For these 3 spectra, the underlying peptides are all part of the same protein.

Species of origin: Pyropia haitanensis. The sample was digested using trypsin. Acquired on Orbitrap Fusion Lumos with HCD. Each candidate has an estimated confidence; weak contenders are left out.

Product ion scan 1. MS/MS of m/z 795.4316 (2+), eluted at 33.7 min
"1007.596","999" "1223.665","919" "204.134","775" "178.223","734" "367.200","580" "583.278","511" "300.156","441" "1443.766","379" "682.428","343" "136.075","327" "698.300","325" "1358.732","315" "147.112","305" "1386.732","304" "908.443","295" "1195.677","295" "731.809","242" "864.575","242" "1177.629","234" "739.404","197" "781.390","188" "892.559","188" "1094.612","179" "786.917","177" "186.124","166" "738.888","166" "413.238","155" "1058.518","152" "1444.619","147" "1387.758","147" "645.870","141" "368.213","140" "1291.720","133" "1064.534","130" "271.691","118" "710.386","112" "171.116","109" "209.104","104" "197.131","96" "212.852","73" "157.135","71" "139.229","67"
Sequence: LGEILRPLN(deam)SEYGK
Estimated confidence: 0.99
Assigned peaks:
imm. Y	136.08
y1	147.11
b2	171.12
y2-18	186.12
y2	204.13
b3	300.16
y3	367.20
b4	413.24
y5	583.28
b6	682.43
y6	698.30
y12^2	710.39
y13^2	738.89
p-17^2	786.92
a8	864.58
b8	892.56
y8	908.44
b9	1007.60
y9	1064.53
b10	1094.61
y10	1177.63
a11	1195.68
b11	1223.67
a12	1358.73
b12	1386.73
b13	1443.77

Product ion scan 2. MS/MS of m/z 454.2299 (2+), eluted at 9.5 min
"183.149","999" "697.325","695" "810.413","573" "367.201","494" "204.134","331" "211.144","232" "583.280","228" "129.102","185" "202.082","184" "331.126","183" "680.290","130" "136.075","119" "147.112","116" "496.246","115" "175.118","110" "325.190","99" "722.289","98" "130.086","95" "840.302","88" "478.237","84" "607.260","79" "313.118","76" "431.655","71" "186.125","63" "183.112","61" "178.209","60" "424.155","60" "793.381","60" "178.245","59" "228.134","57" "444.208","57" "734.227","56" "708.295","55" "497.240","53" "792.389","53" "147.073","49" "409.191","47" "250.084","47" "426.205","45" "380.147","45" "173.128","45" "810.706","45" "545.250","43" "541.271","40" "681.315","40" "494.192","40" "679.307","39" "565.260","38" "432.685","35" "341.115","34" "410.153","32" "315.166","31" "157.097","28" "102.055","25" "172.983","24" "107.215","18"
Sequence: PLNSEYGK
Estimated confidence: 0.99
Assigned peaks:
imm. E	102.06
y1-17	130.09
imm. Y	136.08
y1	147.11
a2	183.15
y2-18	186.13
y2	204.13
b2	211.14
int. NSE-18	313.12
b3	325.19
int. NSE	331.13
y3	367.20
int. SEY	380.15
y4-18	478.24
int. NSEY	494.19
y4	496.25
b5	541.27
y5-18	565.26
y5	583.28
y6-18	679.31
y6-17	680.29
y6	697.33
y7-18	792.39
y7-17	793.38
y7	810.41

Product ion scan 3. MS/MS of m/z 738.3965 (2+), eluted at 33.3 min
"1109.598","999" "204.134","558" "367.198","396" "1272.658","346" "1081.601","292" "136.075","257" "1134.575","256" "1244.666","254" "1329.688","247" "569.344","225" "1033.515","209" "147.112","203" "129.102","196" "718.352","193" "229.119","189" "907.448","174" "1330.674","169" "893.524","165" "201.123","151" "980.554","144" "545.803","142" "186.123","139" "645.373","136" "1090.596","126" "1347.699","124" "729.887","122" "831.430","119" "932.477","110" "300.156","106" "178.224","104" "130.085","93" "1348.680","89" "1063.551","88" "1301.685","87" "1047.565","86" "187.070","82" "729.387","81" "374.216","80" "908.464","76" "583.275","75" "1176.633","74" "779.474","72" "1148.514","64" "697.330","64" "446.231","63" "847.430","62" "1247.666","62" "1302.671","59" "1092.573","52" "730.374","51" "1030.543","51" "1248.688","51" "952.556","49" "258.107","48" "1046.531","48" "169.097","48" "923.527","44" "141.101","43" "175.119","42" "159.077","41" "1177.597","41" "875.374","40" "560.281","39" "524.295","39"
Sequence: GEILRPLNSEYGK
Estimated confidence: 0.99
Assigned peaks:
y1-18	129.10
y1-17	130.09
imm. Y	136.08
y1	147.11
a2	159.08
y2-18	186.12
b2	187.07
y2	204.13
b3	300.16
y3	367.20
b5	569.34
y5	583.28
y11^2	645.37
p-18^2	729.39
p-17^2	729.89
b7	779.47
b8	893.52
y8	907.45
a9	952.56
b9	980.55
y9-17	1046.53
y9	1063.55
a10	1081.60
b10-17	1092.57
b10	1109.60
y10	1176.63
a11	1244.67
b11	1272.66
a12	1301.69
b12	1329.69

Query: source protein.
Photosystem II reaction center protein H (psbH, Q1XDG1, Pyropia yezoensis).

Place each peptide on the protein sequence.
LGEILRPLNSEYGK (7-20), GEILRPLNSEYGK (8-20), PLNSEYGK (13-20).

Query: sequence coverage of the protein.
Coverage 21% (14/67 residues).